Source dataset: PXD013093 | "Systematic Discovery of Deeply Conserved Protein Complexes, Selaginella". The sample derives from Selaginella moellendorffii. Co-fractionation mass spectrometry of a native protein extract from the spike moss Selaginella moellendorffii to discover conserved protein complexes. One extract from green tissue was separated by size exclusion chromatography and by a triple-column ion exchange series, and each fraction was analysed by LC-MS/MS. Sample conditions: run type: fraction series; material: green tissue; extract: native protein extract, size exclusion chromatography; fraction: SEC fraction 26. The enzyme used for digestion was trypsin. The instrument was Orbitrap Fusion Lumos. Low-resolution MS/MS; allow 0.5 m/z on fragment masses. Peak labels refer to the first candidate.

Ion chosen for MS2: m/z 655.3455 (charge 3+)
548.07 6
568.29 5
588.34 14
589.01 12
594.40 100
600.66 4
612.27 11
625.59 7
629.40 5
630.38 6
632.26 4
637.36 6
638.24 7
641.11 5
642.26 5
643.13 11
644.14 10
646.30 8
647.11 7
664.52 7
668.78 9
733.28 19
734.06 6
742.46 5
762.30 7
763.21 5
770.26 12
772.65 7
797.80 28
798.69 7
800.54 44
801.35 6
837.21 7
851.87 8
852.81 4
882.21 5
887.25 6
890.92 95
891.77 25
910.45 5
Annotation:
* 668.78 = y12++
* 733.28 = y13++ +E
* 797.80 = y14++ +E
* 890.92 = y15++ +W
* 594.40 = y15+++
* 629.40 = b5
* 742.46 = b6 +L
* 612.27 = y11++ or b5-NH3
Call: AIWEELQNAVHAVDQLK
Match probability: 0.99
Close rivals: n/a
PTMs: none; Formula: C88H138N24O27; Mass error: -0.8 ppm; Share of listed intensity explained: 50%; Bond coverage: 5 of 16; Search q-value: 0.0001